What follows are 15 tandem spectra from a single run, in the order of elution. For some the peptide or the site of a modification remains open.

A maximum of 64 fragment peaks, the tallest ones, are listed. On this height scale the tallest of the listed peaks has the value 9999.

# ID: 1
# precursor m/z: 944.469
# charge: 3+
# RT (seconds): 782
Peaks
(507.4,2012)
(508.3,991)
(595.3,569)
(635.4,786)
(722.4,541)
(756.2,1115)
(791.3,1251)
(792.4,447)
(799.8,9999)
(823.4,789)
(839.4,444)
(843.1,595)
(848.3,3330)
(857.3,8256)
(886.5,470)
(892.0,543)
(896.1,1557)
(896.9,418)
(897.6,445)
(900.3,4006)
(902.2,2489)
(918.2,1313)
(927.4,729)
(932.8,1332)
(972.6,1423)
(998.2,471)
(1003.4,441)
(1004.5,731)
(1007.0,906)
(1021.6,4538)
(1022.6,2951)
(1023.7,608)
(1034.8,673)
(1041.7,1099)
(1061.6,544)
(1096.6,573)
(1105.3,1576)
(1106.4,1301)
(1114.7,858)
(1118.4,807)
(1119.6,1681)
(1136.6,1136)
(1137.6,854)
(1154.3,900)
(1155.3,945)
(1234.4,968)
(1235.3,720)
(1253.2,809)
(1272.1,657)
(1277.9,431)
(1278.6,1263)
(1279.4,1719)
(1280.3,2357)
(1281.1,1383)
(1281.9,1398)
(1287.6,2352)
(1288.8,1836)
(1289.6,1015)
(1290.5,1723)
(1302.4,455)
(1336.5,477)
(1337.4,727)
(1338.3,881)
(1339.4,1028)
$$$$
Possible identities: {"(+304.21)-SDQSSTEDS(+79.97)GK(+304.21)PTGGNSGK(+304.21)": "uncertain, 55%", "(+304.21)-SDQSS(+79.97)TEDSGK(+304.21)PTGGNSGK(+304.21)": "outside chance, 30%", "(+304.21)-SDQSST(+79.97)EDSGK(+304.21)PTGGNSGK(+304.21)": "outside chance, 10%", "(+304.21)-SDQS(+79.97)STEDSGK(+304.21)PTGGNSGK(+304.21)": "outside chance, 5%"}
Fragment ions for the first candidate:
mz,ion
507.4,b2
595.3,y3
635.4,b3
722.4,b4
756.2,y10^2+
791.3,b5-18
823.4,y6
839.4,y11^2+
848.3,y12-98^2+
857.3,b11-98^2+
1004.5,y8-17
1021.6,y8
1022.6,y8 13C

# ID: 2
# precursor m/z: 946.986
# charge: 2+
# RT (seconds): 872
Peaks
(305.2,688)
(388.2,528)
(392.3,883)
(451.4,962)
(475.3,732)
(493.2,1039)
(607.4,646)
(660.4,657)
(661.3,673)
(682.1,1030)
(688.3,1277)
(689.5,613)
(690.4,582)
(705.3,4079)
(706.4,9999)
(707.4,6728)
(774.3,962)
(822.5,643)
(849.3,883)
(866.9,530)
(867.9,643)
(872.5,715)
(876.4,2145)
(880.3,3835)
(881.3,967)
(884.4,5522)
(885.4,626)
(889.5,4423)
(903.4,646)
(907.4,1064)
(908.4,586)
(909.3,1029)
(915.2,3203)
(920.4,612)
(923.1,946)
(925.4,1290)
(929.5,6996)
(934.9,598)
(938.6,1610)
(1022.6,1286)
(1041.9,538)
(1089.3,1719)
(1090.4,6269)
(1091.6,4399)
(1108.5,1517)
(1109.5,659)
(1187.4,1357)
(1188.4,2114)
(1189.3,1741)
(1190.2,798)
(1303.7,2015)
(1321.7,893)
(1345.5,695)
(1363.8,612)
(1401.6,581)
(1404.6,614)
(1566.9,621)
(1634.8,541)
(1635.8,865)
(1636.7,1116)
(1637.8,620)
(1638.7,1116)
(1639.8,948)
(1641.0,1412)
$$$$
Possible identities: {"(+304.21)-STPDS(+79.97)AEDVRK(+304.21)": "probable, 90%", "(+304.21)-ST(+79.97)PDSAEDVRK(+304.21)": "outside chance, 5%"}
Theoretical neutral mass: 1891.9538 Da | Cleavage: one end was not made by the enzyme
Fragment ions for the first candidate:
mz,ion
392.3,b1
451.4,y1
475.3,b2-18
493.2,b2
607.4,y2
705.3,b4
706.4,y3
774.3,b5-98
872.5,b5
925.4,b6-18
1089.3,b8-98
1187.4,b8
1188.4,b9-98 or y7
1303.7,y8

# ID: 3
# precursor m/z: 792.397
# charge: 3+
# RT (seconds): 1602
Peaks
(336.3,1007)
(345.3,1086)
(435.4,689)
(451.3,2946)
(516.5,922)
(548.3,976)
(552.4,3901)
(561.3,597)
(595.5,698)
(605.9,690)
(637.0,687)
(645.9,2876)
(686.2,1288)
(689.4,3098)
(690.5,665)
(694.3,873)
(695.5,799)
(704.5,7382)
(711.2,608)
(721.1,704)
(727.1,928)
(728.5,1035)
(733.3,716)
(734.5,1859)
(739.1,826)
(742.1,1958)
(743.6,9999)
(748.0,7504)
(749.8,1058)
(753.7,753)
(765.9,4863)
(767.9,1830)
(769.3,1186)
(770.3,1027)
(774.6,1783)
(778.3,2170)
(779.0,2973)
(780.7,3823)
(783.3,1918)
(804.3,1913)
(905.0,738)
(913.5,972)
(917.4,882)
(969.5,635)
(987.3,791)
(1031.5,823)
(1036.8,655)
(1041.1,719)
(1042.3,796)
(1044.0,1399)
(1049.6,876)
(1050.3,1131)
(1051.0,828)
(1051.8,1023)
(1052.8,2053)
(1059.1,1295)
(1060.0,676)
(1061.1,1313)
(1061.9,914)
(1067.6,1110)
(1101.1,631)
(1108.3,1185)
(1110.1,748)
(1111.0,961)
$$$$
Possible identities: {"(+304.21)-ENSS(+79.97)PSVTSANLDHTK(+304.21)": "uncertain, 55%", "(+304.21)-ENSSPS(+79.97)VTSANLDHTK(+304.21)": "outside chance, 20%", "(+304.21)-ENS(+79.97)SPSVTSANLDHTK(+304.21)": "outside chance, 20%"}
Fragment ions for the first candidate:
mz,ion
345.3,y3^2+
451.3,y1
516.5,y6^2+
548.3,b2
552.4,y2
595.5,y8^2+
645.9,y9^2+
689.4,y3
690.5,y3 13C
704.5,b4-98
739.1,y11^2+
804.3,y4
917.4,y5
969.5,b6-17
1031.5,y6

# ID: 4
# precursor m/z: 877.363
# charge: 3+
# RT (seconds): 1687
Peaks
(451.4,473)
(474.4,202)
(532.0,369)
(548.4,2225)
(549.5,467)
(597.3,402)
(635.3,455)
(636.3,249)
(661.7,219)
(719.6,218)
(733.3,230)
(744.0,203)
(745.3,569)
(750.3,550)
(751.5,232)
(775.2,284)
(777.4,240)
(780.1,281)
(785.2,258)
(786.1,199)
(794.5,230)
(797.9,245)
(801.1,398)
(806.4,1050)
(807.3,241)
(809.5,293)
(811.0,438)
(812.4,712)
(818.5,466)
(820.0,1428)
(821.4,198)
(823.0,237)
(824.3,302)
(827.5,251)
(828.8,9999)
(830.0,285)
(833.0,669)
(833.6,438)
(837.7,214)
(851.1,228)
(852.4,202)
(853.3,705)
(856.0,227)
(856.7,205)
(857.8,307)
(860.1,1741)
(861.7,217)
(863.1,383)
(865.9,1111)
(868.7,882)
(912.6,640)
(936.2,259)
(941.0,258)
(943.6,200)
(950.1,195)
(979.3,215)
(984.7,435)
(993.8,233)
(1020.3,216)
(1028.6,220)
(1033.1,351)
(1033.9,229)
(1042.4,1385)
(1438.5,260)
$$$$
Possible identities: {"(+304.21)-SAS(+79.97)S(+79.97)DTS(+79.97)EELNSQDSPK(+304.21)": "outside chance, 35%", "(+304.21)-S(+79.97)ASS(+79.97)DTS(+79.97)EELNSQDSPK(+304.21)": "outside chance, 15%", "(+304.21)-S(+79.97)AS(+79.97)SDTS(+79.97)EELNSQDSPK(+304.21)": "outside chance, 10%", "(+304.21)-SAS(+79.97)S(+79.97)DT(+79.97)SEELNSQDSPK(+304.21)": "outside chance, 10%", "something else": "outside chance, 30%"}
Fragment ions for the first candidate:
mz,ion
451.4,y1
548.4,y2
549.5,y2 13C
635.3,y3
636.3,y3 13C
809.5,y11^2+
811.0,y12-98^2+
860.1,y12^2+
868.7,y13-98^2+
941.0,b13^2+
1438.5,b9

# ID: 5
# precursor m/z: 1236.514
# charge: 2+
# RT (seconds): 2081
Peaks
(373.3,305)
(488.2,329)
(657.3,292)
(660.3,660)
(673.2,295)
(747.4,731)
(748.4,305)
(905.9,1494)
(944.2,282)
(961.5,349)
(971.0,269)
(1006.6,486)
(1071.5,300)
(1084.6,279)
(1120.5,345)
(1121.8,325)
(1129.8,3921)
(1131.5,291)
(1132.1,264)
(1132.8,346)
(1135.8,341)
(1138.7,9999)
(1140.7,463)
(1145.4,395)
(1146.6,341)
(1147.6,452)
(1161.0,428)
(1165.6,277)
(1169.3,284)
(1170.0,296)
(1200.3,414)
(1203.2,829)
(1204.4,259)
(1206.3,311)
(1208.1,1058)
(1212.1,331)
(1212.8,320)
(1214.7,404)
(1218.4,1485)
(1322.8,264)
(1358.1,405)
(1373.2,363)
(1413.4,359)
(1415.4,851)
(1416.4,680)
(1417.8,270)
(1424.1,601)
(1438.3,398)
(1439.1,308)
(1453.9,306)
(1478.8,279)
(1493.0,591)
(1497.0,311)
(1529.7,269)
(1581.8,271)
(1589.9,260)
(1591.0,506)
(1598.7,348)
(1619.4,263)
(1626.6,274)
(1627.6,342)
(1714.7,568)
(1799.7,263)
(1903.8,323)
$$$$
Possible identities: {"(+304.21)-EVVDTLS(+79.97)NGSET(+79.97)DGDDTPR selected as M+1": "uncertain, 50%", "(+304.21)-EVVDTLSNGS(+79.97)ET(+79.97)DGDDTPR selected as M+1": "outside chance, 10%", "(+304.21)-EVVDTLS(+79.97)NGS(+79.97)ETDGDDTPR selected as M+1": "outside chance, 10%", "(+304.21)-EVVDT(+79.97)LSNGSET(+79.97)DGDDTPR selected as M+1": "outside chance, 5%", "something else": "outside chance, 25%"}
Fragment ions for the first candidate:
mz,ion
373.3,y3
488.2,y4
660.3,y6
747.4,b4
748.4,b4 13C
961.5,b6
1131.5,y11-98
1214.7,a8
1417.8,b11-98
1598.7,b12-98
1626.6,y15-98
1627.6,y15-98 13C

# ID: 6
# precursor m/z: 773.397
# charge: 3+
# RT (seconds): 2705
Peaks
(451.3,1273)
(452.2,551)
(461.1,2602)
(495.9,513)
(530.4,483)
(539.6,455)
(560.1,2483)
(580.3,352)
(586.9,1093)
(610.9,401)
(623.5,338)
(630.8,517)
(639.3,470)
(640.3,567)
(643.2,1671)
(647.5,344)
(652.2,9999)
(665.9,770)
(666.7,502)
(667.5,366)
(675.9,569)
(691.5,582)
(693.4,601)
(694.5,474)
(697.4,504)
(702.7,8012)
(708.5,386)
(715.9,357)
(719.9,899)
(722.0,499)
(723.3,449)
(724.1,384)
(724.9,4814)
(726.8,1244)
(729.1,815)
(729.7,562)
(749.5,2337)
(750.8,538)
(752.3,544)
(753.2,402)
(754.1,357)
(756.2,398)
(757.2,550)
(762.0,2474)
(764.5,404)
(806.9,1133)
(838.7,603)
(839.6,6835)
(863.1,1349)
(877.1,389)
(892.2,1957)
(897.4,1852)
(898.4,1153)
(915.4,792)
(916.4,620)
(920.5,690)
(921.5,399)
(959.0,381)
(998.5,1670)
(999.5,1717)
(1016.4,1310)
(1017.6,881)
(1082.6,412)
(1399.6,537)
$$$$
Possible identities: {"(+304.21)-GSLS(+79.97)SVTPSPTPENEK(+304.21)": "uncertain, 45%", "(+304.21)-GS(+79.97)LSSVTPSPTPENEK(+304.21)": "uncertain, 45%", "(+304.21)-GSLSS(+79.97)VTPSPTPENEK(+304.21)": "outside chance, 5%"}
Fragment ions for the first candidate:
mz,ion
451.3,y1
461.1,y5^2+
560.1,y7^2+
580.3,y2
643.2,y9-17^2+ or y9-18^2+
652.2,y9^2+
702.7,y10^2+
729.1,b4
897.4,b6-18
898.4,b6-18 13C
915.4,b6
920.5,y5
921.5,y5 13C
998.5,b7-18
1016.4,b7
1017.6,b7 13C

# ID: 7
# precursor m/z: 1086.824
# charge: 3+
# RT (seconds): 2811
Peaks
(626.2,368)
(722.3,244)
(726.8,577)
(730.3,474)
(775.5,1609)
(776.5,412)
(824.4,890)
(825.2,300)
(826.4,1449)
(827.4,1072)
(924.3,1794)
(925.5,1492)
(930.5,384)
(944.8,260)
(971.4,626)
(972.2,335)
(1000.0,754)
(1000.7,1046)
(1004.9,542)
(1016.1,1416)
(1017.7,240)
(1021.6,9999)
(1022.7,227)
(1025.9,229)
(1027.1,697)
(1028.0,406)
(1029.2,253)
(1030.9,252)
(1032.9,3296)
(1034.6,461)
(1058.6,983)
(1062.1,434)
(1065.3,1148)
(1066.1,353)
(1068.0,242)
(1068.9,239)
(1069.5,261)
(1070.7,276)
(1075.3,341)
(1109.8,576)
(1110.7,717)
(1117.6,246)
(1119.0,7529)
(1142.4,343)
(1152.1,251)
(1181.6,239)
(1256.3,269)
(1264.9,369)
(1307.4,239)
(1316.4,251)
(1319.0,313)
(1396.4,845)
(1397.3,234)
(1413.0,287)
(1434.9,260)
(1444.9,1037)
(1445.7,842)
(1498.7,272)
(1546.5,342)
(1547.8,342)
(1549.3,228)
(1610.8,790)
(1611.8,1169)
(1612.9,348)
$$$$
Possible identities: {"(+304.21)-M(+15.99)EAEGSLNSEELPPHPQS(+79.97)PPPPPS(+79.97)PR selected as M+1": "probable, 90%"}
Theoretical neutral mass: 3256.4474 Da
Fragment ions:
mz,ion
730.3,y6
775.5,y14-98^2+
824.4,y14^2+
826.4,y8-98 or y22^3+
924.3,y8
1110.7,y19^2+
1119.0,b18-98^2+
1316.4,y11
1444.9,b24-98^2+
1610.8,b12

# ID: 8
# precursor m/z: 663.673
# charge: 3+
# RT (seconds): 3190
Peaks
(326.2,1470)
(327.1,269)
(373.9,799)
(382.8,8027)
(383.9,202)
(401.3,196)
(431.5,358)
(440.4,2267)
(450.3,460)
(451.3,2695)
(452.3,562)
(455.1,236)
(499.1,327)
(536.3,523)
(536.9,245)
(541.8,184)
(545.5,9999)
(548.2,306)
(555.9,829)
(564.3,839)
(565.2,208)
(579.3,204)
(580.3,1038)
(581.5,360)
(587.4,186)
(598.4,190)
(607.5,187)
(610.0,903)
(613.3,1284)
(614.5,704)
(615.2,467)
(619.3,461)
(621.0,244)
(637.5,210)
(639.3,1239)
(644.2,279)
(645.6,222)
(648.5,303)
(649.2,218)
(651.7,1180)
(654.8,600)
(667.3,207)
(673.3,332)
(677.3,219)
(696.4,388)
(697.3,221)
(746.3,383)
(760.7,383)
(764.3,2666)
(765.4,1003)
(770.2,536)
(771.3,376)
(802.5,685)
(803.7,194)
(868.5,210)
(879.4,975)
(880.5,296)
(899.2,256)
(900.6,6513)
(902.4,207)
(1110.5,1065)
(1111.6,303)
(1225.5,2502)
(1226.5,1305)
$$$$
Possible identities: {"(+304.21)-GES(+79.97)IEPLDPSEK(+304.21)": "secure, 99%"}
Theoretical neutral mass: 1988.0000 Da
Fragment ions:
mz,ion
382.8,y4^2+
440.4,y5^2+
450.3,b6-98^2+
451.3,y1
452.3,y1 13C
499.1,b6^2+
536.3,y7-18^2+
545.5,y7^2+
555.9,b7^2+
564.3,b8-98^2+
580.3,y2
610.0,y8^2+
613.3,b8^2+ or b9-98^2+
667.3,y3
673.3,b4-98
746.3,y4-18
764.3,y4
765.4,y4 13C
802.5,b5-98
879.4,y5
880.5,y5 13C
1110.5,b7
1111.6,b7 13C
1225.5,b8
1226.5,b8 13C

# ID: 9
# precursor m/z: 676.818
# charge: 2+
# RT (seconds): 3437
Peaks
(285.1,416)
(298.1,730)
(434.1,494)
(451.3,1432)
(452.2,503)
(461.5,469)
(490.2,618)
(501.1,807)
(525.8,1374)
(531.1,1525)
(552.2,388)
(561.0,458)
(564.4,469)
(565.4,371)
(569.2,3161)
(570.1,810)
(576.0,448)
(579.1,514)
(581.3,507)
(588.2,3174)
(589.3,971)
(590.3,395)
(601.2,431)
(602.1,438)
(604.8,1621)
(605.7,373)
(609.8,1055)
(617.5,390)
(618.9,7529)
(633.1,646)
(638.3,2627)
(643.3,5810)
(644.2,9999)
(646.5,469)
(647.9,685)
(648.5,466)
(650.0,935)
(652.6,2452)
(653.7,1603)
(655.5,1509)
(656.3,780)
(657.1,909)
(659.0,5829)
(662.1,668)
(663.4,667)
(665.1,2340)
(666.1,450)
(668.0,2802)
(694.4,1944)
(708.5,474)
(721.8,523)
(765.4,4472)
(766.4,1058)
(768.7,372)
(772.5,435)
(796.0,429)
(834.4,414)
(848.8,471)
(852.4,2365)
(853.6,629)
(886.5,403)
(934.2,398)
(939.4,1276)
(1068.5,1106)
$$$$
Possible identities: {"(+304.21)-EFLASSES(+79.97)V": "probable, 95%"}
Theoretical neutral mass: 1351.6233 Da | Cleavage: one end was not made by the enzyme
Fragment ions:
mz,ion
285.1,y2
434.1,b1
490.2,y5-98
501.1,y4
581.3,b2
588.2,y5
589.3,y5 13C
659.0,y6
668.0,precursor-18^2+
694.4,b3
765.4,b4
766.4,b4 13C
834.4,b5-18
852.4,b5
853.6,b5 13C
939.4,b6
1068.5,b7

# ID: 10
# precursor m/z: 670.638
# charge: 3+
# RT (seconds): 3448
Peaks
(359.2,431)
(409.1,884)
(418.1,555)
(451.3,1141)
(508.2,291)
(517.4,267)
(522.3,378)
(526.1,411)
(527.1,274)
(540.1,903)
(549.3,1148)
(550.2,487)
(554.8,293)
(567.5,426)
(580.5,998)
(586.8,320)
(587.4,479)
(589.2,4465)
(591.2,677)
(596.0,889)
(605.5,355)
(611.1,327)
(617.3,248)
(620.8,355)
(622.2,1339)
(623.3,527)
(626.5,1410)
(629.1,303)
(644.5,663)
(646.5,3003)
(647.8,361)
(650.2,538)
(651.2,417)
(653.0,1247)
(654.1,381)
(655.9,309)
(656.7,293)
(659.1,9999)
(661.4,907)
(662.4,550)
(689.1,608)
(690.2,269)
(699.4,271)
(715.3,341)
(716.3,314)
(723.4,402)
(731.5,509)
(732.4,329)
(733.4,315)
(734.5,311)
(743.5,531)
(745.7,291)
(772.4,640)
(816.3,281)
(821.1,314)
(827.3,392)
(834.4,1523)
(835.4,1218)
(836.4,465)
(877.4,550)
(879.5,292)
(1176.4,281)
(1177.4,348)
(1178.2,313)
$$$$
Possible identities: {"(+304.21)-LMPSTPDSGMYS(+79.97)PSR": "probable, 95%"}
Theoretical neutral mass: 2008.8960 Da | Cleavage: one end was not made by the enzyme
Fragment ions:
mz,ion
359.2,y3
526.1,y4
540.1,y9^2+
549.3,b2
550.2,b2 13C
589.2,y10^2+
591.2,y5-98
596.0,b9^2+
646.5,b3
661.4,b10^2+
689.1,y5
690.2,y5 13C
834.4,b5
877.4,y7
1176.4,y10

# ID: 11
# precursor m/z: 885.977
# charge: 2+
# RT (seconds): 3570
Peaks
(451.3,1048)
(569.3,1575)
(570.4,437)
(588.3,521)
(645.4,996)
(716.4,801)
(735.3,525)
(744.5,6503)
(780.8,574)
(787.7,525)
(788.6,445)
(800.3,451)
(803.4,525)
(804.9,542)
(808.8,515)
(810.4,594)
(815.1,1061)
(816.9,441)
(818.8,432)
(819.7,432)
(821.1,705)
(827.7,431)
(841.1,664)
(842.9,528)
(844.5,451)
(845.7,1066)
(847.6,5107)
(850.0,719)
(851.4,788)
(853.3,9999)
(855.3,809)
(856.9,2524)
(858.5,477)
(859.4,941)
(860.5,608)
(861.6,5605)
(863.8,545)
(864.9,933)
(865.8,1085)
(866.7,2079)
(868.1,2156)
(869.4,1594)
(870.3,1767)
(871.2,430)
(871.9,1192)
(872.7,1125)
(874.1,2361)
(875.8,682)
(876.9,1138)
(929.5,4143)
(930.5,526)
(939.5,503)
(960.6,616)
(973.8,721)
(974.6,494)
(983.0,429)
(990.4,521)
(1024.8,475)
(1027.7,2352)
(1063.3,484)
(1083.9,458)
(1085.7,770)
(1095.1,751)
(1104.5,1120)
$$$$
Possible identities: {"(+304.21)-PSVGVPPPS(+79.97)PSLPR": "favoured, 80%", "something else": "outside chance, 20%"}
Fragment ions:
mz,ion
569.3,y5
588.3,b3
645.4,b4
716.4,a5
735.3,y7-98
744.5,b5
876.9,precursor-18^2+
929.5,y9-98
1027.7,y9
1085.7,y11-98
1104.5,b9-98

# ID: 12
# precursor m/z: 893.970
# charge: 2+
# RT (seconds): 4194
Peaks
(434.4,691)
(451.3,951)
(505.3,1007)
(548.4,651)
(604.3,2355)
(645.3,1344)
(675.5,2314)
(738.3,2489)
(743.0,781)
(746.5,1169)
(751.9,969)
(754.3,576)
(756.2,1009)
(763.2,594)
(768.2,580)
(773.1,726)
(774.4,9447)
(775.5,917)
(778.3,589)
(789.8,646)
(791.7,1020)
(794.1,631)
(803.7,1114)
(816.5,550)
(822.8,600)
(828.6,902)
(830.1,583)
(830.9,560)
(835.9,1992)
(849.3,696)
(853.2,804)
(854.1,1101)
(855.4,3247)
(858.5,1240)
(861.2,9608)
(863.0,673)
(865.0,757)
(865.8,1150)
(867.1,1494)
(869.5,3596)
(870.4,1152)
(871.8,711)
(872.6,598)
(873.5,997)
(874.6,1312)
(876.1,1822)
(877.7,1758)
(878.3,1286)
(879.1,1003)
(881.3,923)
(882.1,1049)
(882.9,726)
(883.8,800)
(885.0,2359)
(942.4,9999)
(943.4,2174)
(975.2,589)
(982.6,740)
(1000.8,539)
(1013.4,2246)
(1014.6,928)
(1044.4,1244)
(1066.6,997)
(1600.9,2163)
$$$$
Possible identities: {"(+304.21)-EAVAVAPPPS(+79.97)PSLPA": "probable, 85%", "(+304.21)-EAVAVAPPPSPS(+79.97)LPA": "outside chance, 15%"}
Theoretical neutral mass: 1785.9239 Da | Cleavage: one end was not made by the enzyme
Fragment ions for the first candidate:
mz,ion
434.4,b1
505.3,b2
604.3,b3
746.5,a5
756.2,b5-18
774.4,b5
775.5,b5 13C
885.0,precursor-18^2+
942.4,y9
943.4,y9 13C
1013.4,y10
1600.9,b13

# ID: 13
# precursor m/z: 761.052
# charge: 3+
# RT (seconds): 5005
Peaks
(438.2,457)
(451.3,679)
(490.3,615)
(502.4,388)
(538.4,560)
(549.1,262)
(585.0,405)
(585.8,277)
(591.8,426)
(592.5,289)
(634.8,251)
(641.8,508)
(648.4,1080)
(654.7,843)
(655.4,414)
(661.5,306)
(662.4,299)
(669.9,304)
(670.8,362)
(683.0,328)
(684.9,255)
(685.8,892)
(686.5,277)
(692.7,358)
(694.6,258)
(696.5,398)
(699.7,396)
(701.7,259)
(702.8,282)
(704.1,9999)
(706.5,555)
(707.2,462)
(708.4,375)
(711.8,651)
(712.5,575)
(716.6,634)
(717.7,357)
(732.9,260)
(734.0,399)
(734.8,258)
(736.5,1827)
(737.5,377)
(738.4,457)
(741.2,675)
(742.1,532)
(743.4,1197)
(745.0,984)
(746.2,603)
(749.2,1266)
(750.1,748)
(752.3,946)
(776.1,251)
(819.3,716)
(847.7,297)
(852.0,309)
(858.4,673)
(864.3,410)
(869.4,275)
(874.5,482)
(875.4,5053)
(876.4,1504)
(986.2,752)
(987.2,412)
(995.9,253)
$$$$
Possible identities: {"(+304.21)-AEEQLPPLLS(+79.97)PPSPSTPH": "uncertain, 60%", "(+304.21)-AEEQLPPLLSPPS(+79.97)PSTPH": "outside chance, 5%", "something else": "outside chance, 35%"}
Fragment ions for the first candidate:
mz,ion
648.4,b9^2+
704.1,y13^2+
819.3,y8
875.4,b5
876.4,b5 13C
986.2,y9
987.2,y9 13C

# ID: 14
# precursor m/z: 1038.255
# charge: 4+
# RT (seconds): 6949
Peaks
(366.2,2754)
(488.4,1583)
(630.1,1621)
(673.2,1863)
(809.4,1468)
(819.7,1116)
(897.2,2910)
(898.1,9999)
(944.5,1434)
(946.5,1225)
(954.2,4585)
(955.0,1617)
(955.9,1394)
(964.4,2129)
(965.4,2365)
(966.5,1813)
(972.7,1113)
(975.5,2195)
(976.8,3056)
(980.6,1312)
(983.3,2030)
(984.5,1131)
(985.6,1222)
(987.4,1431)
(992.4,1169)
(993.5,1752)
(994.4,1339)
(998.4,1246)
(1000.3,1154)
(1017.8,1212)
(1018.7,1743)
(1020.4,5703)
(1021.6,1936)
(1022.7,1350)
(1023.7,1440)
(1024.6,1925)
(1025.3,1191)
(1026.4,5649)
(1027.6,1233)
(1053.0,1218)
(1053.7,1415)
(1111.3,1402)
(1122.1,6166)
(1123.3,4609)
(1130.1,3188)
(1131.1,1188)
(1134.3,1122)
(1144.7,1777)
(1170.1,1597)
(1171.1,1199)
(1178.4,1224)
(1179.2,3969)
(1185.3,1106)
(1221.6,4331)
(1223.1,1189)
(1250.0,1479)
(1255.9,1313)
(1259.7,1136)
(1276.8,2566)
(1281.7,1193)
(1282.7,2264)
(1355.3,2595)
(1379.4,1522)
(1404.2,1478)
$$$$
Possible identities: {"(+304.21)-EEFVSSQM(+15.99)YSTNYDQILPDC(+57.02)YPWPAEVQK(+304.21) selected as M+1": "outside chance, 25%", "something else": "favoured, 75%"}
Fragment ions:
mz,ion
488.4,y6^2+
809.4,b4
954.2,y13^2+
965.4,b6-18
966.5,b6-18 13C
975.5,y6
1122.1,b16^2+
1144.7,y7-17
1178.4,b17^2+

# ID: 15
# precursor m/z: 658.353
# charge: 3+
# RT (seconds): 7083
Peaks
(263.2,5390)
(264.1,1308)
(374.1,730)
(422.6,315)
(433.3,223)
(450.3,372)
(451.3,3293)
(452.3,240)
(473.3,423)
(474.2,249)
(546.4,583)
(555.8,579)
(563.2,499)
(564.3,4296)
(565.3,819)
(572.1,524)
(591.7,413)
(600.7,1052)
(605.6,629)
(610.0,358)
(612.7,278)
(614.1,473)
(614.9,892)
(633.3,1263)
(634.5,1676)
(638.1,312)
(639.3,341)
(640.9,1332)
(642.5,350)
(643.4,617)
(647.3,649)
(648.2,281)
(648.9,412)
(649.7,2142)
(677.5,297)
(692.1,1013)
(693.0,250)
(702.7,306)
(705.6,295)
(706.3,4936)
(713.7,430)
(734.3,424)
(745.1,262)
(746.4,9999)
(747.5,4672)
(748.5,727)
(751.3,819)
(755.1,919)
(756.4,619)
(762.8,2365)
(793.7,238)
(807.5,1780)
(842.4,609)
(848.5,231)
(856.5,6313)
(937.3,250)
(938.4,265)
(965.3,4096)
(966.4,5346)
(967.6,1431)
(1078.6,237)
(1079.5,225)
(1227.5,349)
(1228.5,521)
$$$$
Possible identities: {"(+304.21)-QSILPPPQS(+79.97)PAPIPF": "outside chance, 25%", "something else": "favoured, 75%"}
Fragment ions:
mz,ion
263.2,y2
433.3,b1
473.3,y4
633.3,b3
706.3,b10-18^2+
746.4,b4
747.5,b4 13C
751.3,b11^2+
1227.5,y11

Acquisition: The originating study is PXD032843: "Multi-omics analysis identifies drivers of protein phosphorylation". Sample source (organism): Mus musculus. The study asks which genetic factors drive protein phosphorylation across genetically diverse mice. Heart, kidney and liver from one male and one female mouse of each of 58 Collaborative Cross strains were profiled for proteins, phosphopeptides and transcripts. Phosphorylation QTL were mapped and mediation analysis identified kinases and other regulators. Each run is a TMT multiplex of many mice. Experimental condition: strain: Collaborative Cross strains (mixed in multiplex); material: kidney; treatment: fasted 6 hours; extract: Fe-NTA phosphopeptide enrichment; multiplexed samples: male and female mice of 58 Collaborative Cross strains plus pooled reference. The proteins were cleaved with trypsin. Fragmentation mode: CID. The fragment scans are low resolution (about ±0.5 m/z).